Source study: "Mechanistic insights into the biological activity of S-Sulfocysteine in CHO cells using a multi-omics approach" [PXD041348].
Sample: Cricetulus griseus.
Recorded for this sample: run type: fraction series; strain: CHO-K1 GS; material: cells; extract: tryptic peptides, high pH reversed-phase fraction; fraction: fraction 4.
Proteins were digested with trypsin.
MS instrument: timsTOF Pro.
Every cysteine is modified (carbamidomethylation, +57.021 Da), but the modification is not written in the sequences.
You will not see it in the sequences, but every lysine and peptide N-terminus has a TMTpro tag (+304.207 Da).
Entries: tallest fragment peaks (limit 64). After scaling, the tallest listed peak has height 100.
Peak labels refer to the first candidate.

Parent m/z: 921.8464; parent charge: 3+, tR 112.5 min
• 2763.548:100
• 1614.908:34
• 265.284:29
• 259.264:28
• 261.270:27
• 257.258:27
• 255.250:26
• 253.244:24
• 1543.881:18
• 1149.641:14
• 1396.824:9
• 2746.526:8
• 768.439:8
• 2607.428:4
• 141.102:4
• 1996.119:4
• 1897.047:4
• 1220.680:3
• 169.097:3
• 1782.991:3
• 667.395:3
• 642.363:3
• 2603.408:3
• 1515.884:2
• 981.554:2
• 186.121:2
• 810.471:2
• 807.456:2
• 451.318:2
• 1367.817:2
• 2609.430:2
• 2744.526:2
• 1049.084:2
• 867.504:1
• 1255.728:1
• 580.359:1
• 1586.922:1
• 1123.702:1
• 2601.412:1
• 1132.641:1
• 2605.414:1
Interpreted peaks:
- 451.32: y(1)
- 580.36: y(2)
- 642.36: b(6)^2+
- 667.40: y(3)
- 768.44: y(4)
- 867.50: y(5)
- 981.55: y(6)
- 1049.08: b(14)^2+
- 1123.70: b(5)
- 1149.64: y(8)
- 1220.68: y(9)
- 1396.82: b(7)
- 1515.88: a(8)
- 1543.88: b(8)
- 1586.92: a(9)
- 1614.91: b(9)
- 1782.99: b(11)
- 1897.05: b(12)
- 1996.12: b(13)
- 2763.55: precursor
Proposed sequence: KLGESCLFAPANVTSEK
Posterior probability: 90%
Calculated monoisotopic mass: 2762.5458 Da; Share of listed intensity explained: 52%; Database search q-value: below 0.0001; Source protein: 3-hydroxyacyl-CoA dehydrogenase type-2 (Hsd17b10, G3H7U0); Protein's organism: Cricetulus griseus; Observed mass: 2762.517 Da; Order not fixed by the main ion series: K1-S5, P10-A11